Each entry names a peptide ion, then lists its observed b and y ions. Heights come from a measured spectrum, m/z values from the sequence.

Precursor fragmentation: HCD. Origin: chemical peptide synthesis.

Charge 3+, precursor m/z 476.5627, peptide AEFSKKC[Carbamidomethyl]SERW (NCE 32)
614.301|100(y9^2) 737.304|61(y5) 540.766|61(y8^2) 865.398|56(y6)
678.822|32(y10^2) 201.087|32(b2) 497.250|28(y7^2) 577.273|25(y4)
433.203|13(y6^2) 993.493|9(y7) 361.198|7(y2) 1080.526|4(y8)
490.241|3(y3) 369.155|1(y5^2) 205.097|1(y1)

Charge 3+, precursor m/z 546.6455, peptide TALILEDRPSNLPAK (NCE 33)
620.338|100(y11^2) 733.422|74(y13^2) 676.880|72(y12^2) 173.092|54(b2)
315.203|44(y3) 286.176|26(b3) 147.113|24(y1) 563.796|22(y10^2)
768.941|13(y14^2) 499.275|12(y9^2) 441.761|6(y8^2) 218.150|5(y2)
1239.669|4(y11) 629.362|4(y6) 882.516|4(y8) 1126.585|3(y10)
399.260|3(b4) 726.414|3(y7) 428.287|3(y4)

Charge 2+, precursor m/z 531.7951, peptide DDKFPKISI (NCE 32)
557.366|100(y5) 219.134|83(y2) 506.225|62(b4) 704.434|51(y6)
844.456|27(b7) 416.768|26(y7^2) 132.102|20(y1) 474.282|19(y8^2)
359.156|19(b3) 466.248|14(b8^2) 731.372|13(b6) 422.732|12(b7^2)
460.313|11(y4) 231.061|8(b2) 832.529|8(y7) 931.488|7(b8)
332.218|6(y3) 603.277|6(b5) 366.190|3(b6^2)

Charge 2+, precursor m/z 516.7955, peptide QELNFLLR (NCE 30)
662.398|100(y5) 775.482|97(y6) 175.119|70(y1) 401.287|70(y3)
288.203|67(y2) 548.355|57(y4) 258.108|22(b2)

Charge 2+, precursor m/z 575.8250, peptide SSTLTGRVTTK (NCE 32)
762.447|100(y7) 488.793|42(y9^2) 875.531|42(y8) 661.399|41(y6)
976.579|35(y9) 532.309|30(y10^2) 147.113|30(y1) 903.489|19(b9)
175.071|17(b2) 276.119|17(b3) 248.160|15(y2) 1004.537|14(b10)
349.208|11(y3)

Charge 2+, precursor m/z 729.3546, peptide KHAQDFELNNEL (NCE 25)
663.807|100(b11^2) 599.286|35(b10^2) 969.479|24(b8) 1083.522|22(b9)
856.395|19(b7) 542.265|16(b9^2) 727.352|9(b6) 1197.565|8(b10)
266.161|8(b2) 375.187|7(y3) 489.230|7(y4) 465.257|7(b4)
580.284|7(b5) 485.243|6(b8^2) 337.198|5(b3) 261.145|4(y2)
602.314|3(y5) 731.357|2(y6) 132.102|2(y1)

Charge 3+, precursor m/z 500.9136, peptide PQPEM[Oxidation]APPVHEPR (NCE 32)
226.119|100(b2) 831.447|87(y7) 638.311|86(y11^2) 272.172|68(y2)
416.227|56(y7^2) 734.394|44(y6) 538.273|39(y4) 670.286|26(b6)
902.484|23(y8) 175.119|15(y1) 269.640|14(y4^2) 401.214|12(y3)
637.342|12(y5) 525.263|12(y9^2) 367.701|11(y6^2) 702.340|8(y12^2)
599.249|8(b5) 589.785|8(y10^2) 452.214|6(b4)

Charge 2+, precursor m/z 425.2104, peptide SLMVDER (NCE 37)
304.162|100(y2) 649.297|37(y5) 175.119|24(y1) 201.123|17(b2)
518.257|17(y4) 419.188|12(y3) 332.164|1(b3) 762.381|1(y6)

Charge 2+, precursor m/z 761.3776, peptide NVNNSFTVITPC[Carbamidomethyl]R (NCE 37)
846.450|100(y7) 432.202|86(y3) 646.334|78(y5) 533.250|73(y4)
993.519|57(y8) 175.119|49(y1) 745.403|47(y6) 1080.551|44(y9)
1194.594|39(y10) 1308.636|38(y11) 214.119|34(b2)

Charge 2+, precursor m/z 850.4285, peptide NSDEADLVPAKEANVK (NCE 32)
856.489|100(y8) 955.557|18(y9) 632.216|15(b6) 202.082|14(b2)
446.152|11(b4) 1183.668|10(y11) 745.300|9(b7) 317.109|8(b3)
1068.641|8(y10) 431.261|8(y4) 1254.705|7(y12) 560.304|7(y5)
688.399|5(y6) 517.189|5(b5) 360.224|4(y3) 844.368|4(b8)
428.748|4(y8^2) 147.113|4(y1) 759.436|3(y7) 246.181|3(y2)
692.378|3(y13^2) 749.891|2(y14^2) 627.856|2(y12^2) 793.407|2(y15^2)
1383.748|2(y13) 1498.775|1(y14) 592.338|1(y11^2) 1454.676|1(b14)
478.282|1(y9^2) 1269.596|1(b12) 1340.633|1(b13) 534.824|1(y10^2)
1553.744|1(b15) 1585.807|1(y15) 727.842|1(b14^2)

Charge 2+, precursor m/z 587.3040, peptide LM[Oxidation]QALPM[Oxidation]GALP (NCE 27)
116.071|100(y1) 945.453|36(b9) 573.307|35(b5) 229.155|16(y2)
874.416|14(b8) 601.301|12(y6) 670.359|9(b6) 460.222|9(b4)
504.249|5(y5) 261.127|4(b2) 389.185|4(b3)

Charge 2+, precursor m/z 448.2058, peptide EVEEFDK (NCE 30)
667.293|100(y5) 409.208|76(y3) 147.113|72(y1) 262.140|67(y2)
538.251|65(y4) 766.362|14(y6) 229.118|12(b2)